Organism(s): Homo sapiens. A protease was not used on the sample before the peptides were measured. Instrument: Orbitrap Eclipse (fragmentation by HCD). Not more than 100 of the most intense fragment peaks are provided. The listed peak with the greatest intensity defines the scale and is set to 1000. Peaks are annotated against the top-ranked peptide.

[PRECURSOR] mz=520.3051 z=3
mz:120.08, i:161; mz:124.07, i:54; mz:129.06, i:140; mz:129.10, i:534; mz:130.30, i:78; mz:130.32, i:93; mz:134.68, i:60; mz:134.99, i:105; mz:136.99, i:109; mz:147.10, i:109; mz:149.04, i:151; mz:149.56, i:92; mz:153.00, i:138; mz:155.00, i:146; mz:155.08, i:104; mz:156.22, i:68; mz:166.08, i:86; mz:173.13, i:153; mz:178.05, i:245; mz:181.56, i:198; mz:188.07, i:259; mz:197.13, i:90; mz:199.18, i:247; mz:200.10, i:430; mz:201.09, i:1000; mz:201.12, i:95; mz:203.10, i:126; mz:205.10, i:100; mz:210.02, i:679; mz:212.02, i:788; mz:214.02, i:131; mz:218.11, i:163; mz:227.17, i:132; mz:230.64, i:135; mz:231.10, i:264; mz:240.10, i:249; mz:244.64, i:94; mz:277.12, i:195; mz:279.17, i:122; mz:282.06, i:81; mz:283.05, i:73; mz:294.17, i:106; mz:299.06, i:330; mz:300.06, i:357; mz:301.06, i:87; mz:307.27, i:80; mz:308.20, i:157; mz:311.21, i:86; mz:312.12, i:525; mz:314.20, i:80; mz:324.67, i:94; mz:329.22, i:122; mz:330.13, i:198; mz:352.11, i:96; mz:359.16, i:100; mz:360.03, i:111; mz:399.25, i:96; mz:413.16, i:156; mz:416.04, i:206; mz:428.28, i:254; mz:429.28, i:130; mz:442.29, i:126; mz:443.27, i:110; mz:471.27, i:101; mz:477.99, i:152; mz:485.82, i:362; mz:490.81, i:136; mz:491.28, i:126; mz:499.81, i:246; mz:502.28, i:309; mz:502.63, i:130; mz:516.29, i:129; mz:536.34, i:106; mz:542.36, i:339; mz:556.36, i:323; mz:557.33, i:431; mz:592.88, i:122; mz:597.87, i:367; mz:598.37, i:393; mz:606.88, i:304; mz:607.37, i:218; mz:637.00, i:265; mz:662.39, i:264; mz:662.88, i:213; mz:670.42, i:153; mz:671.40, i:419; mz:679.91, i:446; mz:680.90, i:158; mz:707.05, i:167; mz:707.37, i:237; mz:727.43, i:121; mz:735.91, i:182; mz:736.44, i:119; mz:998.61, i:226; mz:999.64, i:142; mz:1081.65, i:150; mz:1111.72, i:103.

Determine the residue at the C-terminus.
A, that is, alanine.

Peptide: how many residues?
It has 14 residues.

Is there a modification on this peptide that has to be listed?
No modifications to list.

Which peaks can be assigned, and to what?
ion	m/z
y2	218.11
b3	329.22
b4	428.28
b5	557.33
b5^2+	279.17
b8^2+	443.27
b9	998.61
b9^2+	499.81
b10	1111.72
b10^2+	556.36
b11^2+	606.88
b12^2+	671.40
y2-H2O	200.10
y2-NH3	201.09
y3-NH3	330.13
b3-H2O	311.21
b9-H2O^2+	490.81
b11-H2O^2+	597.87
b11-NH3^2+	598.37
b12-H2O^2+	662.39
b12-NH3^2+	662.88
int. TEQ	359.16

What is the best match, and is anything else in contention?
KSIVEKSILLTEQA [almost certain, 99%]

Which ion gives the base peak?
m/z: 201.09 | Ion: y2-NH3 | Description: the last 2 residues (QA), charge 1+ after loss of ammonia

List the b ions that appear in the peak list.
b3, b4, b5, b8, b9, b10, b11 and b12.